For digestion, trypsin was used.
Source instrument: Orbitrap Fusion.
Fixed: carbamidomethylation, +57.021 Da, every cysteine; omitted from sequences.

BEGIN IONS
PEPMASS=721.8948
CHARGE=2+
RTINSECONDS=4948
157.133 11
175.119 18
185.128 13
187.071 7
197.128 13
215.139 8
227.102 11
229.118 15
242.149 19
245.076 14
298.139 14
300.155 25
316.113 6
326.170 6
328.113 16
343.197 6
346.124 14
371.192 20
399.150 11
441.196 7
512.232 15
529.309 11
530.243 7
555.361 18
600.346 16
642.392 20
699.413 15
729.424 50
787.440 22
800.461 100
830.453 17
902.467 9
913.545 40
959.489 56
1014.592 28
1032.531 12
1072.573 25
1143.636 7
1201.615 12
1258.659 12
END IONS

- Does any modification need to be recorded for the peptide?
  The answer is no.

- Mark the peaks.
  175.12 is y1; 555.36 is y5; 642.39 is y6; 729.42 is y7; 800.46 is y8; 913.55 is y9; 1014.59 is y10; 1143.64 is y11; 1258.66 is y12; 185.13 is b2; 300.16 is b3; 530.24 is b5; 512.23 is b5-H2O; 157.13 is a2; 197.13 is TI-H2O internal; 215.14 is TI internal; 245.08 is DE internal; 316.11 is ADE internal; 328.11 is DET-H2O internal; 346.12 is DET internal

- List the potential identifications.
  1. LADETIASSPLAVR: almost certain
Probable co-eluting peptide: DAPEAMMVAPVTGR, 2+, precursor 722.85. Ions: 187.07 is b2; 529.31 is y5; 600.35 is y6; 699.41 is y7; 830.45 is y8; 1032.53 is y10